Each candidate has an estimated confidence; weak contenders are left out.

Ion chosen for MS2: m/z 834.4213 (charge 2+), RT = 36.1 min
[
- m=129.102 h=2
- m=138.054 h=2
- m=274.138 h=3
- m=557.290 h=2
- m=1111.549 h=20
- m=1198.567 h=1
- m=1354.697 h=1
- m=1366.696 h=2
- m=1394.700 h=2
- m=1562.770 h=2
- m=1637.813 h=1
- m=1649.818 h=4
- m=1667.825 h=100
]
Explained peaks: 1667.83 = precursor+ | 1111.55 = b10+ | 274.14 = y3+ | 557.29 = y6+ | 1562.77 = b15+ | 1394.70 = b13+ | 1366.70 = a13+ | 1354.70 = y13+ | 1198.57 = b11+
Hits:
1. [Acetyl]-AAERSRSPVDSPVPAS (0.90)
Molecular formula: C69H114N22O26
Share of listed intensity explained: 94%
Bonds covered: 5 of 15
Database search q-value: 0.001
From protein: GTP-binding protein 1 (Gtpbp1, O08582)
Protein positions: 2-17
Taxon: Mus musculus
Residues whose order the peaks leave open: A1-E3, R4-D10, P12-V13, P14-A15

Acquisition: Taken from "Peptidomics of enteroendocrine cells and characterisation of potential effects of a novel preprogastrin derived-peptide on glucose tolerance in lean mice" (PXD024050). The sample is from Mus musculus. The analysis was done without digesting the sample with a protease. These spectra were measured on Q Exactive.